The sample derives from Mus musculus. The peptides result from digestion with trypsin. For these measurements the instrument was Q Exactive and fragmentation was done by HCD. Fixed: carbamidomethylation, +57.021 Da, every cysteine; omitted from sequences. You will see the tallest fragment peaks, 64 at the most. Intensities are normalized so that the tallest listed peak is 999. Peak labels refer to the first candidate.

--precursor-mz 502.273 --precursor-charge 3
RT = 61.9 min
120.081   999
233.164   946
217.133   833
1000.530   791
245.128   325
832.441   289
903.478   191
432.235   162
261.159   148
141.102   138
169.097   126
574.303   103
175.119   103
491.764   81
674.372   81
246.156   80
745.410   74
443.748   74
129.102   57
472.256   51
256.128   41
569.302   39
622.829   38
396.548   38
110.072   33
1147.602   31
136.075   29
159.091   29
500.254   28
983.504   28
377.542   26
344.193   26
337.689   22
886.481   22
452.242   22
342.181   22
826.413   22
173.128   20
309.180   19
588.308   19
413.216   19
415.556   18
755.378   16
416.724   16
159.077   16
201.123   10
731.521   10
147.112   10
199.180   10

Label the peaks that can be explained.
175.119 -> y1 +R, 246.156 -> y2 +A, 432.235 -> y3 +W, 674.372 -> y4 +K(gg), 337.689 -> y4(2+), 745.410 -> y5 +A, 832.441 -> y6 +S, 416.724 -> y6(2+), 903.478 -> y7 +A, 452.242 -> y7(2+), 1000.530 -> y8 +P, 1147.602 -> y9 +F, 574.303 -> y9(2+), 622.829 -> y10(2+) +P, 415.556 -> y10(3+), 261.159 -> b2 +FI, 983.504 -> y8-17, 491.764 -> y8-18(2+), 233.164 -> a2, 141.102 -> int PA-28, 159.077 -> int AS, 169.097 -> int PA, 217.133 -> int PF-28, 245.128 -> int PF, 256.128 -> int PAS, 342.181 -> int PFP, 413.216 -> int PFPA, 569.302 -> int PASAK(gg), 755.378 -> int PASAK(gg)W, 120.081 -> imm(F), 159.091 -> imm(W)

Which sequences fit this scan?
* FIPFPASAK(gg)WAR (99%)